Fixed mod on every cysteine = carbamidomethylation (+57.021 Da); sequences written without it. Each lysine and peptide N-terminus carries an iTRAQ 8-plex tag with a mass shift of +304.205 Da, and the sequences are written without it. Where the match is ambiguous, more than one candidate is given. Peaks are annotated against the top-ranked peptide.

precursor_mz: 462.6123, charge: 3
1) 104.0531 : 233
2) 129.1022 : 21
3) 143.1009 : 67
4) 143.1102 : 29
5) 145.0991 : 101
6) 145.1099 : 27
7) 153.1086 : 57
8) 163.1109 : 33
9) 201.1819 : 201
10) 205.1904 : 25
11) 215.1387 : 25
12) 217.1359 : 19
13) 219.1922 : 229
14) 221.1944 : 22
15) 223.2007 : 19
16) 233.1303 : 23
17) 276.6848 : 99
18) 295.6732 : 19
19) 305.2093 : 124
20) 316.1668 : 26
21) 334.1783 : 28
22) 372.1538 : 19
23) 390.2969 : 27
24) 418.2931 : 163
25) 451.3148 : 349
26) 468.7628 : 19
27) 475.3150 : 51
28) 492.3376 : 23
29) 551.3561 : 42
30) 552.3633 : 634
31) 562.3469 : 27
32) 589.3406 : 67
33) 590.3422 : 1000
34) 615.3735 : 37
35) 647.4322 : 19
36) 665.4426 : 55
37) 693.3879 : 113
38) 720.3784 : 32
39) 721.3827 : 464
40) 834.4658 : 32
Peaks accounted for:
m/z 451.3148: y1+ +K
m/z 552.3633: y2+ +T
m/z 276.6848: y2++
m/z 665.4426: y3+ +I
m/z 418.2931: b1+ +I
m/z 475.3150: b2+ +G
m/z 590.3422: b3+ +D
m/z 721.3827: b4+ +M
m/z 834.4658: b5+ +I
m/z 647.4322: y3-H2O+
m/z 390.2969: a1+
m/z 562.3469: a3+
m/z 693.3879: a4+
m/z 215.1387: int. IT
m/z 104.0531: immonium M
m/z 305.2093: intact tag
Sequence: IGDMITK (firm)
PTMs: only the fixed ones
Mass error: -4.2 ppm
Share of listed intensity explained: 74%
Bond coverage: 6 of 6
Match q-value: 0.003
Precursor neutral mass: 1384.815 Da

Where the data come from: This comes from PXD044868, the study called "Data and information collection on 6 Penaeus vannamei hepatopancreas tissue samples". The sample was obtained from Penaeus vannamei. Sample conditions: material: hepatopancreas; treatment: white spot syndrome virus infection; time: 12 h post infection. Digestion was done with trypsin. What were the spectra measured on? Q Exactive HF.